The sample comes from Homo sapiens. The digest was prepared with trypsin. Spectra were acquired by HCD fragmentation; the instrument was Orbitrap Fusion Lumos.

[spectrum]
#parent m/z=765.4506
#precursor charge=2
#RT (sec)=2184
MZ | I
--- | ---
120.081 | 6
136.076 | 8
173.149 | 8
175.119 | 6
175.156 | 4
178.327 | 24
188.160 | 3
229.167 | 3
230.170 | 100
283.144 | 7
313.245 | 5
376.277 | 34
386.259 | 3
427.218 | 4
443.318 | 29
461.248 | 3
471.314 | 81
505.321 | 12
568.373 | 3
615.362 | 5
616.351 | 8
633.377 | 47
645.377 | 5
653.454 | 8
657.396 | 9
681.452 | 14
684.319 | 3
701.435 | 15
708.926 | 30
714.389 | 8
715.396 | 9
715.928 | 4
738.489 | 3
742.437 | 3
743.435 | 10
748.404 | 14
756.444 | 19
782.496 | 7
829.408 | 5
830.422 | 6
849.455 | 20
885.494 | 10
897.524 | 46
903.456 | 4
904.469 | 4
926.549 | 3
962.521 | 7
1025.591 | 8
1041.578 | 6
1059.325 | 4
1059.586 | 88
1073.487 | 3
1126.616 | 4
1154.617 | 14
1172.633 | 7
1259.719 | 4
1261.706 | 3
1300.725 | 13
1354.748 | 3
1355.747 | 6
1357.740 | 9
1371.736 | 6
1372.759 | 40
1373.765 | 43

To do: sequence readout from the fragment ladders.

Charge 2+ and m/z 765.4506 put the neutral mass of the precursor at 1528.887 Da.

y ions: C-terminus first, starting mass water plus a proton (19.018):
y1 376.277: +357.259 = K(+229.16)
y2 505.321: +129.044 = E
y3 633.377: +128.056 = Q
y4 748.404: +115.027 = D
y5 849.455: +101.051 = T
y6 962.521: +113.066 = L/I
y7 1059.586: +97.065 = P
Spacing between the final y ion and MH+: 470.31 = a stretch of undetermined residues

b series read N-terminus first; origin at a proton (1.007):
b? 471.314: +470.307 = a stretch of undetermined residues
b? 568.373: +97.059 = P
b? 681.452: +113.079 = L/I
b? 782.496: +101.044 = T
b? 897.524: +115.028 = D
b? 1025.591: +128.067 = Q
b? 1154.617: +129.026 = E
MH+ - H2O - last b ion: 357.27 = K(+229.16)

That gives <gap 470.307>PLTDQEK[+229.1629]; these steps do not settle the rest. I and L are not distinguished.

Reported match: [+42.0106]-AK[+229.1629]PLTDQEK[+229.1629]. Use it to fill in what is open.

470.307 Da is [+42.0106]-AK[+229.1629], whose residues add up to 470.306.
Peptide mass: 1528.887 Da (calculated).

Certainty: almost certain, 99%
Peak assignments: 230.170 tag ion, 376.277 y1, 427.218 internal PLTD, 443.318 a2, 471.314 b2, 505.321 y2, 568.373 b3, 615.362 y3-H2O, 616.351 y3-NH3, 633.377 y3, 653.454 a4, 681.452 b4, 684.319 internal PLTDQE, 708.926 y8++, 748.404 y4, 756.444 parent-H2O++, 782.496 b5, 849.455 y5, 897.524 b6, 962.521 y6, 1025.591 b7, 1041.578 y7-H2O, 1059.586 y7, 1154.617 b8